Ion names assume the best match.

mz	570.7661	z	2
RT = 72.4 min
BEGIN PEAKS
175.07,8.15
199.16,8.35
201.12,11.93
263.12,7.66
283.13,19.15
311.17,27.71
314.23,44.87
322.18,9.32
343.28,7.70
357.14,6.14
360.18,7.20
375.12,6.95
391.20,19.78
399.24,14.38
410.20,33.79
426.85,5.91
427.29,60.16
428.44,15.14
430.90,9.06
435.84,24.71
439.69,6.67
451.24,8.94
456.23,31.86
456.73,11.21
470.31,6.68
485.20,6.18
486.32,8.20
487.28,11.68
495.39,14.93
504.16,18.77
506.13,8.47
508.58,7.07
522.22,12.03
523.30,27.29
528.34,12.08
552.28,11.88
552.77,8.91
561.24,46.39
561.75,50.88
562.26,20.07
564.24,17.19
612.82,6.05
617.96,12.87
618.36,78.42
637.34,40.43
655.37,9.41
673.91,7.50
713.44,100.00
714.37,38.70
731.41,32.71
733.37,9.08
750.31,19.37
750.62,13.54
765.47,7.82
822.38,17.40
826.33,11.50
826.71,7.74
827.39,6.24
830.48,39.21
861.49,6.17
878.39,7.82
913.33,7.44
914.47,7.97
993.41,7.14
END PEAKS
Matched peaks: y1 (175.07); y2 (322.18); y3 (451.24); y4 (522.22); y5 (637.34); y6 (750.31); y7 (878.39); y7²⁺ (439.69); y8 (993.41); b2 (263.12); b3 (391.20); b4 (504.16); y6-NH3 (733.37); y7-NH3 (861.49); b4-H2O (486.32); b4-NH3 (487.28); precursor-H2O²⁺ (561.75)
Top hit: FDQIDAEFR (confidence 0.99)
Modified residues: none
Calculated mass: 1139.5247 Da
Precursor mass error: -6.2 ppm
Backbone bonds with an ion: 8 of 8
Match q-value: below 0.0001
Protein's organism: Prymnesium parvum
Stretches of unproven order: none

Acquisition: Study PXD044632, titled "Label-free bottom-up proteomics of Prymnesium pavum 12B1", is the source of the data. The sample originates from Prymnesium parvum. Sample conditions: strain: 12B1; material: lyophilized cell pellet; extract: tryptic peptides (urea/SDS lysate). Digestion of the proteins employed trypsin. Precursors were fragmented using CID; instrument: Orbitrap Fusion. MS2 resolution: low (0.5 m/z tolerance).